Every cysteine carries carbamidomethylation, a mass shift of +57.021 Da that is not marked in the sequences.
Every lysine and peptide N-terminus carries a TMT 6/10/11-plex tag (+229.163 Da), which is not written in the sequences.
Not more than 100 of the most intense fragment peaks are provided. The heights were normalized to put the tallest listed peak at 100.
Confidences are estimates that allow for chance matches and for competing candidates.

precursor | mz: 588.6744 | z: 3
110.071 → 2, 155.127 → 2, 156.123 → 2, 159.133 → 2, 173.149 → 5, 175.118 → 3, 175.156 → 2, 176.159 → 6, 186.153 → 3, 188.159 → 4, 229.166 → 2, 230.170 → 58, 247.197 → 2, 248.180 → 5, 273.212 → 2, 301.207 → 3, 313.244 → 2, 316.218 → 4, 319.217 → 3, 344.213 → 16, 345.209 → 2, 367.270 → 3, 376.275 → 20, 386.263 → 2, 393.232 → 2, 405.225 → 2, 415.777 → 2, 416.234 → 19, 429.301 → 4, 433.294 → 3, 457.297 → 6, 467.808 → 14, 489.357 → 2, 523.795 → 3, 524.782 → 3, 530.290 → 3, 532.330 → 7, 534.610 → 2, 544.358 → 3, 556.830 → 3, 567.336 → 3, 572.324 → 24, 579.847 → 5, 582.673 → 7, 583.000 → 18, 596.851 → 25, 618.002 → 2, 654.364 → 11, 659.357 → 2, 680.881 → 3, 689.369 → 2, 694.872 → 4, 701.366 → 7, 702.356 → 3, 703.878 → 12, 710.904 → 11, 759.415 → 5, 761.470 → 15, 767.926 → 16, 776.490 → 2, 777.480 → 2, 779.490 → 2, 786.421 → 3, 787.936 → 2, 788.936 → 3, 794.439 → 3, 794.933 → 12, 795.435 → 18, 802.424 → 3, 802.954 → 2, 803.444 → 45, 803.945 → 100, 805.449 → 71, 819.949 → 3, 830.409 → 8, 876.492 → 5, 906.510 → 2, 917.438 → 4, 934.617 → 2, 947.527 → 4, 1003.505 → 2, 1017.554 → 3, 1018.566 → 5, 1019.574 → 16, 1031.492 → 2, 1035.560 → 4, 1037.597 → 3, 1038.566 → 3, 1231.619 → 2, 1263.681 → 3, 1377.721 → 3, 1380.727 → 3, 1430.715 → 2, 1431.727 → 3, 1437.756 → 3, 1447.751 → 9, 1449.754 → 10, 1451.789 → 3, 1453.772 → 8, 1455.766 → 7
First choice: NLDEESNKK
Posterior probability: 99%
Also possible: none found
PTMs: only the fixed ones | Elemental formula: C67[13C]12H133N16[15N]3O25 | Mass error: -1.1 ppm | Matched intensity: 32% | Bond coverage: 8 of 8 | Observed mass: 1763.001 Da
Peak labels: 230.170 is cleaved tag, 596.851 is y6++, 572.324 is b3+, 376.275 is y1+, 583.000 is parent-NH3+++, 344.213 is b1+, 467.808 is y4++, 654.364 is y7++, 710.904 is y8++, 830.409 is b5+, 582.673 is parent-H2O+++, 532.330 is y5++, 701.366 is b4+, 457.297 is b2+, 429.301 is a2+, 316.218 is a1+, 917.438 is b6+, 694.872 is b8++, 367.270 is y2++, 1031.492 is b7+, 934.617 is y4+, 415.777 is y3-NH3++

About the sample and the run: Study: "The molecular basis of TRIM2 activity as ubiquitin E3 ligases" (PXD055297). The study covers Homo sapiens and Mus musculus. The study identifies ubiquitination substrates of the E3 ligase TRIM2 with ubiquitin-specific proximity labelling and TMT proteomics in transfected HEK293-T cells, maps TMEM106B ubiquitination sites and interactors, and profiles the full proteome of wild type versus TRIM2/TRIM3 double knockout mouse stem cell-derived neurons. The sample: method: TMT isobaric labelling, high pH reversed-phase fractionation, nanoLC-MS/MS DDA; fraction: fraction 10. Digested with trypsin. Frag. method: HCD.